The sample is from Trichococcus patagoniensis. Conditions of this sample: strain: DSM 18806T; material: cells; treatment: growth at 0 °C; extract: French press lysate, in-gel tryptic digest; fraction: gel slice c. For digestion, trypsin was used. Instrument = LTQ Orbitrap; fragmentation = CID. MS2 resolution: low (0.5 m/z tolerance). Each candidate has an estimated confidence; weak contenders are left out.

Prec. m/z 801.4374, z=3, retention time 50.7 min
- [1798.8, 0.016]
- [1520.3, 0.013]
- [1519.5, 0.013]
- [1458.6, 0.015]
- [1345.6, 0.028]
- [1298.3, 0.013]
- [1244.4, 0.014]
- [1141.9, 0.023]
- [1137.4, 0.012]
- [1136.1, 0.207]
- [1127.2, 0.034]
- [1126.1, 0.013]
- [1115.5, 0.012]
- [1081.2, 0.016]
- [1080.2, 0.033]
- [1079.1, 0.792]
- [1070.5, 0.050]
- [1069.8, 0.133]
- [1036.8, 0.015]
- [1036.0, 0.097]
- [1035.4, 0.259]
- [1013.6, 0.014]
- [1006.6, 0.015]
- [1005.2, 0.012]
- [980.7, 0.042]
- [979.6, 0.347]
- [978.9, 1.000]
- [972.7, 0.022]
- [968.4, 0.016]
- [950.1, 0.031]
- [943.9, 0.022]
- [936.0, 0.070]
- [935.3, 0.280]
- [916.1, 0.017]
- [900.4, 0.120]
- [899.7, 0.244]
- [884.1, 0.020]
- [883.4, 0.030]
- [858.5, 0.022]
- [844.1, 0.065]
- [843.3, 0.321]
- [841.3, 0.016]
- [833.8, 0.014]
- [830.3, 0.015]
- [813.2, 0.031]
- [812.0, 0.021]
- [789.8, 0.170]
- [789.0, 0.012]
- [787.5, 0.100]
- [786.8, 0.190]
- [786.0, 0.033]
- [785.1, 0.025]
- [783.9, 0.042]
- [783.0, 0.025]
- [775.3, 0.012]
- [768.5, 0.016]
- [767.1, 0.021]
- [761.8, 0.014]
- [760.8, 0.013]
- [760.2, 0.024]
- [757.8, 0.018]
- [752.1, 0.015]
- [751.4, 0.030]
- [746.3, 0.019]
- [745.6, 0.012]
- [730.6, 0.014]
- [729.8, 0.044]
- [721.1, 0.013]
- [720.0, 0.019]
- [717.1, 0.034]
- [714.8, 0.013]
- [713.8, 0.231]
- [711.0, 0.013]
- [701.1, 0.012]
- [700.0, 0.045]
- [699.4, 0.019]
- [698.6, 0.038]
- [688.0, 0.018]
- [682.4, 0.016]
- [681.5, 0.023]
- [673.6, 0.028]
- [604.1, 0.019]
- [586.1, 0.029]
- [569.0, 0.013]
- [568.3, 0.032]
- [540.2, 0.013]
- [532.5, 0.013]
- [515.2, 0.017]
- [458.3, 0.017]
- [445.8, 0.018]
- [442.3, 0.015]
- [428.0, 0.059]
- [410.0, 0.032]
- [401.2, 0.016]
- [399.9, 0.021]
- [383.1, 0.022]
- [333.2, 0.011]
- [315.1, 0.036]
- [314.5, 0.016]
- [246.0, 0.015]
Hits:
- MNSISAILNLTEDETALKPLTK - firm
Modifications: none
Chemical formula: C104H180N26O36S
Calculated mass: 2401.2774 Da
Share of listed intensity explained: 58%
Bonds covered: 7 of 21
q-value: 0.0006
Taxon: Trichococcus patagoniensis
Measured neutral mass: 2401.290 Da
Fragment ions: b(3)-H2O = 315.1 | y(5)-H2O = 568.3 | y(12)²⁺ = 673.6 | y(6)-H2O = 681.5 | y(20)-H2O³⁺ = 713.8 | y(14)²⁺ = 786.8 | y(15)²⁺ or b(16)-H2O²⁺ = 843.3 | y(16)²⁺ or b(17)-H2O²⁺ = 899.7 | y(17)²⁺ = 935.3 | y(18)²⁺ = 978.9 | y(19)²⁺ = 1035.4 | y(20)²⁺ = 1079.1 | y(21)-H2O²⁺ = 1127.2 | y(21)²⁺ = 1136.1 | y(12) = 1345.6